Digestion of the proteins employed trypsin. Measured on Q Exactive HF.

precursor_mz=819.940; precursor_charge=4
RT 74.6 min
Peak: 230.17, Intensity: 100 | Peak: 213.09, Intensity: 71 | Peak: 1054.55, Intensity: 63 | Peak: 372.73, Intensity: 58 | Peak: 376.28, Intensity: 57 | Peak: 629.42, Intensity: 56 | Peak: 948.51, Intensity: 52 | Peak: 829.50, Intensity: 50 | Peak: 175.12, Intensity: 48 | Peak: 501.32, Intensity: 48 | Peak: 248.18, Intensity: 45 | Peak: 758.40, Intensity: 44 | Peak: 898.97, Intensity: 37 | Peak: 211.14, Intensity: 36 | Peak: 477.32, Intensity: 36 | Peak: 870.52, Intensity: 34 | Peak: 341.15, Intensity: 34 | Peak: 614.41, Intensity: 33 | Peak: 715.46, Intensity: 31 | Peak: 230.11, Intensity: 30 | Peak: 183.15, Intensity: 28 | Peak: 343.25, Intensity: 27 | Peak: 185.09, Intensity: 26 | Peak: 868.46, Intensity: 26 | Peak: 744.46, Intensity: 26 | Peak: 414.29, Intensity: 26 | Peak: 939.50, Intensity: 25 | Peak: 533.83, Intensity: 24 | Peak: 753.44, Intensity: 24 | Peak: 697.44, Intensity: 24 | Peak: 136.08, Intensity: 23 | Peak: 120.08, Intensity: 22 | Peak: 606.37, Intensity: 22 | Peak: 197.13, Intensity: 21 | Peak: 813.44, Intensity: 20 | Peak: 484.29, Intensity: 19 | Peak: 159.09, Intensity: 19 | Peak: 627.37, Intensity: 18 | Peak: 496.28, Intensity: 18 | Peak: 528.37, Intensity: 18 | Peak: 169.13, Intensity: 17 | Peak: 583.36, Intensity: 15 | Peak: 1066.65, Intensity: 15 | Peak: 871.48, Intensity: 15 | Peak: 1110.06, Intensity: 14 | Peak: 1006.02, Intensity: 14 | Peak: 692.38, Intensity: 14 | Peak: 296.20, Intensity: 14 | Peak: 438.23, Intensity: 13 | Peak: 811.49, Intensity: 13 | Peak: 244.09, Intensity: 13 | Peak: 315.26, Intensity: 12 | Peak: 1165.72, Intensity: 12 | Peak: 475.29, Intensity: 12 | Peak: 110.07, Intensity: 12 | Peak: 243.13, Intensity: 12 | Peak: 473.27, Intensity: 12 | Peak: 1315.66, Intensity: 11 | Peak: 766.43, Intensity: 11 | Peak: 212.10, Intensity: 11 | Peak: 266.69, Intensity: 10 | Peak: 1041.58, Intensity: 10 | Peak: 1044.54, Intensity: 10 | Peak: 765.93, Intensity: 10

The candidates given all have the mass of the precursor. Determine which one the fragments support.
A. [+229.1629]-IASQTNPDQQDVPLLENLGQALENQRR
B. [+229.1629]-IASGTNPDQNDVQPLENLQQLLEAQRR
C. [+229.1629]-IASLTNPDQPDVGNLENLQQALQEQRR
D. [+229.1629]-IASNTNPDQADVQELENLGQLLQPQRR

The peptide is [+229.1629]-IASLTNPDQPDVGNLENLQQALQEQRR (C).

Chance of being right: 0.90
Explained peaks:
ion	m/z
y1 +R	175.12
y11(2+)	692.38
y13(2+) +LE	813.44
y15(2+) +GN	898.97
y16(2+) +V	948.51
y17(2+) +D	1006.02
y18(2+) +P	1054.55
b1 +[+229.1629]-I	343.25
b2 +A	414.29
b3 +S	501.32
b4 +L	614.41
b5 +T	715.46
b6 +N	829.50
b8 +PD	1041.58
y16-H2O(2+)	939.50
y19-NH3(2+)	1110.06
b5-H2O	697.44
b6-H2O	811.49
a1	315.26
int(PDQ)	341.15
cleaved tag	230.17